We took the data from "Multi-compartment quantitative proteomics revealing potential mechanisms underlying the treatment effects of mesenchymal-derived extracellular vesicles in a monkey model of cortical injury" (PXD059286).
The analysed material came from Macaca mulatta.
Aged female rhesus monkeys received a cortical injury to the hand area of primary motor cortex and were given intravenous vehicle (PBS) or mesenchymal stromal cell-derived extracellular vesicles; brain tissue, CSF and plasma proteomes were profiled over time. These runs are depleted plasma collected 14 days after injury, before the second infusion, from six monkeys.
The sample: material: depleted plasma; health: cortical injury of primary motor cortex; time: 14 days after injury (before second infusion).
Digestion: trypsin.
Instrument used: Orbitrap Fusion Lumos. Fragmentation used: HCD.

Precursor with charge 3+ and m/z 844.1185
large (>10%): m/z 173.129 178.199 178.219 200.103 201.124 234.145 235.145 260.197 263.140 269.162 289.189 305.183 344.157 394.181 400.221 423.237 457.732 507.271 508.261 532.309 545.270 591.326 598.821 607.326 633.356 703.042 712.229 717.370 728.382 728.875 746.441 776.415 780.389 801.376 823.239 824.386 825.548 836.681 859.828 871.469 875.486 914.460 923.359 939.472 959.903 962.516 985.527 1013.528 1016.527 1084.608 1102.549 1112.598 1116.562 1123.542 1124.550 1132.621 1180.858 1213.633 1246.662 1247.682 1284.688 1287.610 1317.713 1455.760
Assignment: IREEGTDLVVTANGISEITNIASK (99%)
PTMs: none
Molecular formula: C107H184N30O40
Calculated monoisotopic mass: 2529.3286 Da
Error: +2.0 ppm
Intensity explained: 51%
Backbone bonds with an ion: 15 of 23
From protein: PZP alpha-2-macroglobulin like (LOC100430319, A0A1D5QF45)
Residues the ladder does not order: I1-D7, N20-I21, S23-K24
Marked peaks:
ion	m/z
y4-NH3++	201.12
y2	234.15
y3	305.18
int. TANG	344.16
int. TNIA	400.22
b8++	457.73
b9++	507.27
y5	532.31
b11-NH3++	598.82
b11++	607.33
y6	633.36
b14++	728.38
y7	746.44
b15-NH3++	776.42
b7	801.38
y8	875.49
b8	914.46
y9	962.52
a9	985.53
b9	1013.53
a10	1084.61
b10	1112.60
y11	1132.62
b11	1213.63
y12	1246.66
b12	1284.69
y13	1317.71
b14	1455.76